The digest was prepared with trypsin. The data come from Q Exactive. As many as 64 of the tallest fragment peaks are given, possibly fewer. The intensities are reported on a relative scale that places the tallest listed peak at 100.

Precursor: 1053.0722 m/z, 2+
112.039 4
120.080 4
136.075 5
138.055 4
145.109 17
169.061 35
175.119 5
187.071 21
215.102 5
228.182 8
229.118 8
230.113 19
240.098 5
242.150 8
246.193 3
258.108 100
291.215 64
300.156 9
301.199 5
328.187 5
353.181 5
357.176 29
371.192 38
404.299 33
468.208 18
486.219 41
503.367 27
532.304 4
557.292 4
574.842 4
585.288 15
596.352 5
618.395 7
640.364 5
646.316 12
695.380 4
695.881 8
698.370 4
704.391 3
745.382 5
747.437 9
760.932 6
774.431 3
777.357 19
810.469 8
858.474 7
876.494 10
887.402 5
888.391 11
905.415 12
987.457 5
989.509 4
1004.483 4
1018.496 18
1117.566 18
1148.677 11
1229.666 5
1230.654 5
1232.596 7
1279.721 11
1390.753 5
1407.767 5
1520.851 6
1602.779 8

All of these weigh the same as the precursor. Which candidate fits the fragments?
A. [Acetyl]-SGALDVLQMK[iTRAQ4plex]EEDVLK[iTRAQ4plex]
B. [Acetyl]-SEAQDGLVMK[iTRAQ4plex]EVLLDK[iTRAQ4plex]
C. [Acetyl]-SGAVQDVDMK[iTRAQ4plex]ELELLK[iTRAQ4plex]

A, i.e. [Acetyl]-SGALDVLQMK[iTRAQ4plex]EEDVLK[iTRAQ4plex]. Matches (b and y ions) = 21 for A, 1 for B and 5 for C.

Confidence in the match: confident, 99%
Matched peaks: 145.109 = cleaved tag, 169.061 = b2-H2O, 187.071 = b2, 215.102 = internal-DV, 229.118 = internal-LD, 230.113 = a3, 240.098 = b3-H2O, 242.150 = internal-LQ, 258.108 = b3, 291.215 = y1, 300.156 = internal-ALD, 328.187 = internal-LDV, 353.181 = b4-H2O, 357.176 = internal-GALD, 371.192 = b4, 404.299 = y2, 468.208 = b5-H2O, 486.219 = b5, 503.367 = y3, 532.304 = internal-QMK[iTRAQ4plex], 557.292 = a6, 585.288 = b6, 618.395 = y4, 640.364 = y8++, 646.316 = internal-K[iTRAQ4plex]EED, 695.380 = y9-H2O++, 695.881 = y9-NH3++, 698.370 = b7, 704.391 = y9++, 747.437 = y5, 760.932 = y10++, 810.469 = y11++, 858.474 = y6-H2O, 1148.677 = y7, 1229.666 = b10, 1279.721 = y8, 1390.753 = y9-NH3, 1407.767 = y9, 1520.851 = y10, 1602.779 = b13